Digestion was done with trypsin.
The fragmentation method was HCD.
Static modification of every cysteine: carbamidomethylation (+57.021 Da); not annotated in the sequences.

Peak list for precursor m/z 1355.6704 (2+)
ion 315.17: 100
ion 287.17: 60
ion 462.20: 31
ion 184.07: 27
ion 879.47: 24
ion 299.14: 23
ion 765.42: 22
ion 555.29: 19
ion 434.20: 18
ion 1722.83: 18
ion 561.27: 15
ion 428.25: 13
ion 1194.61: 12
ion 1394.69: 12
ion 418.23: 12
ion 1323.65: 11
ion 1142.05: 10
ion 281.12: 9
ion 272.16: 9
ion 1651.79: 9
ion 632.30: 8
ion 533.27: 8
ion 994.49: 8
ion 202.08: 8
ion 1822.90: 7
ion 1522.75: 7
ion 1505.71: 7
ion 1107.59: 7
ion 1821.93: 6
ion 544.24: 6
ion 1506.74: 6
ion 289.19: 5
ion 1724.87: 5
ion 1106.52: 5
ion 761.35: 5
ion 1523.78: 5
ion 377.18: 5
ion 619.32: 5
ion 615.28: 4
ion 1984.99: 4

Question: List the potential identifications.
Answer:
1) (+43.01)-TGLIPSNYVAEQAESIDNPLHEAAK (99%)

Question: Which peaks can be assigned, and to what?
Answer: 289.19: y3 | 418.23: y4 | 555.29: y5 | 765.42: y7 | 879.47: y8 | 994.49: y9 | 1194.61: y11 | 1323.65: y12 | 1394.69: y13 | 1522.75: y14 | 1651.79: y15 | 1722.83: y16 | 1142.05: y21++ | 202.08: b2 | 315.17: b3 | 428.25: b4 | 272.16: y3-NH3 | 184.07: b2-H2O | 287.17: a3 | 281.12: int(PSN-H2O) | 299.14: int(PSN) | 377.18: int(NYV) | 462.20: int(PSNY) | 561.27: int(PSNYV) | 619.32: int(PLHEAA) | 632.30: int(PSNYVA)

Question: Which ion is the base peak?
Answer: m/z 315.17 is due to b3, that is, the first 3 residues (TGL), charge 1+.

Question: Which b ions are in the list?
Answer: b2, b3 and b4.